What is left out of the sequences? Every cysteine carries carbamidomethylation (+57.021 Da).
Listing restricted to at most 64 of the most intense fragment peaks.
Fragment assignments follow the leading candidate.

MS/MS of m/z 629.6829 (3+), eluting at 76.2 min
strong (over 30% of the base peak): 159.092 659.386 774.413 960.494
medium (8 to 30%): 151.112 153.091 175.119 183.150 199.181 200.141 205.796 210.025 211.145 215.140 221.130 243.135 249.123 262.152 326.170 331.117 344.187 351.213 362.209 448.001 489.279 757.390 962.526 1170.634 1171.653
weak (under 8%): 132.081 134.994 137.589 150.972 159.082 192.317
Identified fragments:
175.119  y1 +R
262.152  y2 +S
489.279  y4 +NL
659.386  y6 +GI
774.413  y7 +D
960.494  y8 +W
1170.634  y10 +PL
243.135  b2 +LE
344.187  b3 +T
757.390  y7-NH3
326.170  b3-H2O
215.140  a2
183.150  int LP-CO
211.145  int LP
221.130  int TF-CO
249.123  int TF
362.209  int TFL
159.092  Imm-W
ID: LETFLLPLWDGINLSR (prob. 0.99)
Molecular formula: C89H139N21O24; Precursor error: -1.8 ppm; Explained intensity: 77%; Bond coverage: 9 of 15

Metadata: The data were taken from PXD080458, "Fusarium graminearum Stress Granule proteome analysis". The material is from Fusarium graminearum. The sample was digested using trypsin. What were the spectra measured on? Q Exactive.